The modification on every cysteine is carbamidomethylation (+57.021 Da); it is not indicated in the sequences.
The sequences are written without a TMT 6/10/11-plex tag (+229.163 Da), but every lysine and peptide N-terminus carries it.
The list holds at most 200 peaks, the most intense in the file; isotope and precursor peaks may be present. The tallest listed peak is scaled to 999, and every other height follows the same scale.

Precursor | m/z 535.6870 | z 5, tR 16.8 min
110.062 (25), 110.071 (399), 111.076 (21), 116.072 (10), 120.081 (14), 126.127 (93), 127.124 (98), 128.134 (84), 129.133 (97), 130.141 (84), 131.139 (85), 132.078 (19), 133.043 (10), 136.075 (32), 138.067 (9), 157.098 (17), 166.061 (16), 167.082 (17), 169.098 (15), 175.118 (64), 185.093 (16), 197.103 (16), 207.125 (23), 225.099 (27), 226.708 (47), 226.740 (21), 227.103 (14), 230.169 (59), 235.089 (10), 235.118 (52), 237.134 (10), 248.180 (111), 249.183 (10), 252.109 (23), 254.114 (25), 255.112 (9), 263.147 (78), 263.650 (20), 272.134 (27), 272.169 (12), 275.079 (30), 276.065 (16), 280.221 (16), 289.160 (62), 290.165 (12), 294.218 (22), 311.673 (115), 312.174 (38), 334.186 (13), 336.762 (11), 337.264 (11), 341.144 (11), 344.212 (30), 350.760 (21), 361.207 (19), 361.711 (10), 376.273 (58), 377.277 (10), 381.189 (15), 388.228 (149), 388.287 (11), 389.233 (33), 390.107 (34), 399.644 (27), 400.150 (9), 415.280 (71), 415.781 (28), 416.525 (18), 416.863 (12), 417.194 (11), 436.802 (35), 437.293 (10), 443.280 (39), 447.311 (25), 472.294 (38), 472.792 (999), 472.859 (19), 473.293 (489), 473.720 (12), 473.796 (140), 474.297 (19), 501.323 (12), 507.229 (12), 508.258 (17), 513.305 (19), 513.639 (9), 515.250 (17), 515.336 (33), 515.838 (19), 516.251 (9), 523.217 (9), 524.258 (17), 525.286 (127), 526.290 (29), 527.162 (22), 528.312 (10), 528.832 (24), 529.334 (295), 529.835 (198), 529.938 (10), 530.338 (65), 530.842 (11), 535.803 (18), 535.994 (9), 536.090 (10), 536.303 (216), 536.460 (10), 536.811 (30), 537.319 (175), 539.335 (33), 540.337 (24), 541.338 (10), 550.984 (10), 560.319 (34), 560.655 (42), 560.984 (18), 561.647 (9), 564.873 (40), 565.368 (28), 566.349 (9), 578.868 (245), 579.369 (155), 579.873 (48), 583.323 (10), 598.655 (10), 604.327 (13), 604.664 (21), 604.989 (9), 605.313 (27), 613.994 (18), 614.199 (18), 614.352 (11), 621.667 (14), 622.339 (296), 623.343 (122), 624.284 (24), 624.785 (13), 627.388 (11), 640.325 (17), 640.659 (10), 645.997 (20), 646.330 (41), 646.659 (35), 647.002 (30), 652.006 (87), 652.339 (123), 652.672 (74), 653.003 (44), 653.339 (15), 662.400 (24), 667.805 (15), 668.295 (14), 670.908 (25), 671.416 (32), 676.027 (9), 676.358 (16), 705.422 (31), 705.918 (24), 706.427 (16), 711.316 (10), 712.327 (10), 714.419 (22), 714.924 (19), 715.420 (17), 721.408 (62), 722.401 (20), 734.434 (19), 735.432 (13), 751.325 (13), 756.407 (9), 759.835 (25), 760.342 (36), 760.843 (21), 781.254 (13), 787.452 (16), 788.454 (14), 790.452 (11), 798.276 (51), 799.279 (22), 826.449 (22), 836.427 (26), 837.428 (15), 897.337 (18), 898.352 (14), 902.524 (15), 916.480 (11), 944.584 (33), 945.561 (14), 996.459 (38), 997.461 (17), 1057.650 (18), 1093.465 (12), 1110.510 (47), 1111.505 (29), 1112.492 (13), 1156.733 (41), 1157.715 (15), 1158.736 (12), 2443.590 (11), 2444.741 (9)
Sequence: KLEDIVPSSHNCDVPHVNR, 99%
Chemical formula: C109[13C]8H190N32[15N]2O35S | Monoisotopic mass: 2673.4063 Da | Cleavages seen: 18 of 18 | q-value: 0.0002 | Measured neutral mass: 2673.399 Da
Ions assigned: 472.792: b4^2; 473.293: b4^2 M+1; 110.071: H immonium; 622.339: y5; 529.334: b5^2; 578.868: b6^2; 529.835: b5^2 M+1; 579.369: b6^2 M+1; 388.228: y3; 473.796: b4^2 M+2; 525.286: y4; 652.339: b13^3 M+1; 623.343: y5 M+1; 311.673: y5^2; 127.124: tag reporter; 129.133: tag reporter; 126.127: tag reporter; 652.006: b13^3; 131.139: tag reporter; 128.134: tag reporter; 130.141: tag reporter; 263.147: y4^2; 652.672: b13^3 M+2; 415.280: b3^2; 530.338: b5^2 M+2; 175.118: y1; 721.408: y6; 289.160: y2; 230.169: cleaved tag; 235.118: PH internal; 579.873: b6^2 M+2; 1110.510: y9; 653.003: b13^3 M+3; 560.655: b11^3 M+1; 1156.733: b6; 312.174: y5^2 M+1; 996.459: y8; 760.342: y13^2 M+1; 560.319: b11^3; 390.107: NCD internal; 389.233: y3 M+1; 944.584: b4; 671.416: b8^2 M+1; 705.422: b9-H2O^2; 275.079: NC internal; 1111.505: y9 M+1; 526.290: y4 M+1; 415.781: b3^2 M+1; 272.134: y2-NH3; 605.313: y5-NH3; 225.099: SH internal; 836.427: y7; 759.835: y13^2; 670.908: b8^2; 624.284: y10^2; 705.918: b9-H2O^2 M+1; 662.400: b8-NH3^2; 252.109: HN internal; 207.125: PH-CO internal; 527.162: HNCD internal; 714.419: b9^2; 294.218: b1^2; 111.076: H immonium M+1; 350.760: b2^2; 760.843: y13^2 M+2; 722.401: y6 M+1; 263.650: y4^2 M+1; 474.297: b4^2 M+3; 714.924: b9^2 M+1; 361.207: y6^2; 416.525: y10^3; 560.984: b11^3 M+2; 1057.650: b5; 715.420: b9^2 M+2; 167.082: PS-H2O internal; 508.258: y4-NH3; 157.098: PS-CO internal; 997.461: y8 M+1; 706.427: b9-H2O^2 M+2; 185.093: PS internal; 276.065: CD internal; 197.103: SH-CO internal; 837.428: y7 M+1; 667.805: y11^2; 668.295: y11^2 M+1; 751.325: y13-NH3^2; 624.785: y10^2 M+1; 1112.492: y9 M+2; 334.186: VPH internal; 290.165: y2 M+1; 416.863: y10^3 M+1; 1093.465: y9-NH3; 530.842: b5^2 M+3; 417.194: y10^3 M+2; 627.388: b7^2; 361.711: y6^2 M+1; 133.043: C(cam) immonium; 711.316: y12^2; 237.134: HV internal; 523.217: PSSHN internal

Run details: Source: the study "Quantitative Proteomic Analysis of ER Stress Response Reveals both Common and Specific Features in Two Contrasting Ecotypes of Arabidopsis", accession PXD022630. Organism: Arabidopsis thaliana. Experimental condition: material: whole seedlings. Protease: trypsin. Instrument: Q Exactive, HCD.